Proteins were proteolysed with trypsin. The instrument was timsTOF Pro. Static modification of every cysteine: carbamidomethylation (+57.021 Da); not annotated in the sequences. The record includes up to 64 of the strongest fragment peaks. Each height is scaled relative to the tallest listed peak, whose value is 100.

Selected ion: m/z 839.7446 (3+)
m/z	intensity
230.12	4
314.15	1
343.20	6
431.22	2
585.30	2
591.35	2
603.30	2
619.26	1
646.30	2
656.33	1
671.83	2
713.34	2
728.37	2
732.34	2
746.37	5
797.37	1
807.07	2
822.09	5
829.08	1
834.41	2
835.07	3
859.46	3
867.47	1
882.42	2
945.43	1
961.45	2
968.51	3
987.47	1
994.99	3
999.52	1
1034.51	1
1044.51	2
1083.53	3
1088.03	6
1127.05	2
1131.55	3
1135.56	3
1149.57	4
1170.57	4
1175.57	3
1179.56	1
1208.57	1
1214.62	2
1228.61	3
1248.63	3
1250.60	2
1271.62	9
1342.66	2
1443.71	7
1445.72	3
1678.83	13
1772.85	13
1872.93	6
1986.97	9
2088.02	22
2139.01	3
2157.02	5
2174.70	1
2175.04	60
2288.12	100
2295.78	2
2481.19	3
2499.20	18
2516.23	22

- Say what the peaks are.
  y5+ (591.35), y7+ (867.47), y8+ (968.51), y9+ (1083.53), y10+ (1170.57), y11+ (1271.62), y12+ (1342.66), y12++ (671.83), y13+ (1443.71), y16+ (1772.85), y18+ (1986.97), y19+ (2088.02), y19++ (1044.51), y20+ (2175.04), y20++ (1088.03), y21+ (2288.12), y22++ (1208.57), b2+ (230.12), b3+ (343.20), b6+ (646.30), b9+ (961.45), b11+ (1175.57), y13-H2O++ (713.34), y15-H2O++ (834.41), y20-H2O+ (2157.02), y21-H2O++ (1135.56), b12-H2O+ (1228.61), internal SEIT (431.22)

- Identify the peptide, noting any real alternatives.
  {"TQLSTDVSEITATSDTFETNTKK": "near certain"}

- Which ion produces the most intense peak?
  The peak at m/z 2288.12 is the ion y21+, which here means the last 21 residues (LSTDVSEITATSDTFETNTKK), charge 1+.